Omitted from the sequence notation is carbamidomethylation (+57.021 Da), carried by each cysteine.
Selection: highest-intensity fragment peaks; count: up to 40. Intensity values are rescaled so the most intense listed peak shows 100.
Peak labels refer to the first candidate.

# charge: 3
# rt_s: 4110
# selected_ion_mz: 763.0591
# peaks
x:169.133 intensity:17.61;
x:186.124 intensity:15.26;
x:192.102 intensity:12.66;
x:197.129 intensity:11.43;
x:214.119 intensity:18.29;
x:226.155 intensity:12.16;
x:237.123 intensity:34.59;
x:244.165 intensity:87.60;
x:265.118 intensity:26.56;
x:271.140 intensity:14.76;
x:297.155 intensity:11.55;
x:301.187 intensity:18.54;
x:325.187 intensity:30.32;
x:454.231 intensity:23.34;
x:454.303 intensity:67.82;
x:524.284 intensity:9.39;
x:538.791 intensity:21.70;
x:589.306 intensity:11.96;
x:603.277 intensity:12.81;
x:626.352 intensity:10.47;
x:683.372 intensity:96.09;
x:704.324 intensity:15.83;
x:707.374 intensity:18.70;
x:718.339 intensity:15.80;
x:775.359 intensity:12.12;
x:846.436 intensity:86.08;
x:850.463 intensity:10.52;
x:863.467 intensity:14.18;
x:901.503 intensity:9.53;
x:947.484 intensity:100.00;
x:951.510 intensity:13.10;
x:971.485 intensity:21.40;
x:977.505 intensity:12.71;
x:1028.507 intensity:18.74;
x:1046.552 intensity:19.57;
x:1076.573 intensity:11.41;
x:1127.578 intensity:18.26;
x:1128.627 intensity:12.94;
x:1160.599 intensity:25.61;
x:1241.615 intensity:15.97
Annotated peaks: {"y2": 244.17, "y4": 454.30, "y6": 626.35, "y7": 683.37, "y8": 846.44, "y9": 947.48, "y10": 1046.55, "y11": 1160.60, "b2": 265.12, "b6": 718.34, "b7": 775.36, "b9": 971.49, "b10": 1028.51, "b11": 1127.58, "b12": 1241.62, "y2-H2O": 226.16, "a2": 237.12, "internal-PV-CO": 169.13, "internal-VN-CO": 186.12, "internal-PV": 197.13, "internal-VN": 214.12, "internal-GVN": 271.14, "internal-PVQ": 325.19, "internal-PVQQ(+0.98)": 454.23}
Best match: YTPVQQ(+0.98)GPVGVNVTYGGDPIPK
Estimated probability: 85%
Could also be: YTPVQ(+0.98)QGPVGVNVTYGGDPIPK, probability 15%
Too few site-determining ions to place the modification firmly.
Modifications: deamidation on Q6
Molecular formula: C104H159N25O33
Share of listed intensity explained: 79%
Backbone bonds with an ion: 13 of 21
Protein: Filamin-A (FLNA, P21333)
Location: 937-958
Residues whose order the peaks leave open: Y1-T2, P3-Q6, P8-V9, G17-D18, P19-I20, P21-K22

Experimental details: This sample is of Homo sapiens origin. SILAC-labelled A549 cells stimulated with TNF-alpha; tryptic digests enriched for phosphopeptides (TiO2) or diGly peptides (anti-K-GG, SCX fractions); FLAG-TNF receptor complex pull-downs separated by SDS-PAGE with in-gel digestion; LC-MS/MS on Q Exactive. Experimental condition: strain: A549; material: cells; treatment: TNF-alpha; extract: FLAG-TNF receptor complex pull-down, in-gel digestion; method: SILAC labelling; fraction: 1. The sample was digested using trypsin. Frag. method: HCD.